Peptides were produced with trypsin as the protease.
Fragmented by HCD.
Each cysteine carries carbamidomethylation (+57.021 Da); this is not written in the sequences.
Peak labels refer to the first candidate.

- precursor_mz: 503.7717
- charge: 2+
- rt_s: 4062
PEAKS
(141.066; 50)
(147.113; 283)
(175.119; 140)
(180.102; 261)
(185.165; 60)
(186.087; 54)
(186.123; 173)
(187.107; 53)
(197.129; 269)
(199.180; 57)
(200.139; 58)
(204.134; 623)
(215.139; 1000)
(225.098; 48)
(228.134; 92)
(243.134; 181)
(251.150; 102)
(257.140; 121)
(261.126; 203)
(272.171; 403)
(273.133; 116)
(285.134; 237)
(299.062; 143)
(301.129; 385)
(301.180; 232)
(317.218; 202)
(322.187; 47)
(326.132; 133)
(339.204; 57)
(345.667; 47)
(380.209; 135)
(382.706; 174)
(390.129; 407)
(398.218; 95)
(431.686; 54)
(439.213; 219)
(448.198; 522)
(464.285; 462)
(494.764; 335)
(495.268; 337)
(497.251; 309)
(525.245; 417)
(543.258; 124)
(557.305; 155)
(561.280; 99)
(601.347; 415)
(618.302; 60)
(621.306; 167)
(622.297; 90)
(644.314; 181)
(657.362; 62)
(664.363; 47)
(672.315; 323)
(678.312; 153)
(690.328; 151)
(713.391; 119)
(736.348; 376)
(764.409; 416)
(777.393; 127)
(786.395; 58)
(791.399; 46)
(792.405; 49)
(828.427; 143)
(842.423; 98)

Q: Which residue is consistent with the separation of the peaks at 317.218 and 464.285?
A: A gap of 147.067 fits phenylalanine (F), residue mass 147.068.

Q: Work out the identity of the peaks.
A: 215.139 -> a2, 204.134 -> y2, 448.198 -> YHF internal, 464.285 -> y4, 525.245 -> b4-H2O, 764.409 -> y6, 601.347 -> y5, 301.129 -> YH internal, 495.268 -> p-NH3++, 494.764 -> p-H2O++, 672.315 -> b5-H2O, 147.113 -> y1, 285.134 -> HF internal, 301.180 -> y5++, 317.218 -> y3, 243.134 -> b2, 382.706 -> y6++, 186.123 -> y2-H2O, 690.328 -> b5, 543.258 -> b4, 257.140 -> HF-CO internal, 273.133 -> YH-CO internal, 561.280 -> IYHF internal, 842.423 -> b7-H2O, 398.218 -> HFI internal, 187.107 -> y2-NH3, 345.667 -> b5++

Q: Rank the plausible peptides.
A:
  EIYHFIGK 99%

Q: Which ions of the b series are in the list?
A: b2, b4 and b5.

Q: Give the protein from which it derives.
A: Methionine--tRNA ligase (metG, Q6MMA3, Bdellovibrio bacteriovorus), residues 285 to 292; it is shared, with other genes numbering 1.